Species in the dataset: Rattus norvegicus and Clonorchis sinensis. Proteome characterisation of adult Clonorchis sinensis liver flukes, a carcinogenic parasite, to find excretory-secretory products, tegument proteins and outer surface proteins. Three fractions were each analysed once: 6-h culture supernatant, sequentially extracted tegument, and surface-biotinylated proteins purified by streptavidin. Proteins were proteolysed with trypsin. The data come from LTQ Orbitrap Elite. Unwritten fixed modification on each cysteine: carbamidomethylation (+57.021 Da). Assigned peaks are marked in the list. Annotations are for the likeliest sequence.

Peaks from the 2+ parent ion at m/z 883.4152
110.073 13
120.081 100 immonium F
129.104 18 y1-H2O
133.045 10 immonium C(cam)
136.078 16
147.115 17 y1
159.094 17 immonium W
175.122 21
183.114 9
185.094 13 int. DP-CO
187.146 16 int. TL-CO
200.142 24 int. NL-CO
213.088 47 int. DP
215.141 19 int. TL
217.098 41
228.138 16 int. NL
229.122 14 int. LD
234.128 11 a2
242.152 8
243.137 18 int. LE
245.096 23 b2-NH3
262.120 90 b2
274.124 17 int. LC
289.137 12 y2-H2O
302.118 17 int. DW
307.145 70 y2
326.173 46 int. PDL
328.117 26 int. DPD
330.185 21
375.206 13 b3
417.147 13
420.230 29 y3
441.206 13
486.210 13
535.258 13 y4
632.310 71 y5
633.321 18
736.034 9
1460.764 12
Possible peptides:
1) FNLETLDWDPDLCK - confident
PTMs: only the fixed ones | Molecular formula: C79H116N18O26S | Precursor mass error: +7.3 ppm | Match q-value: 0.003 | Measured neutral mass: 1764.816 Da | Order not shown by the fragments: F1-N2, E4-D9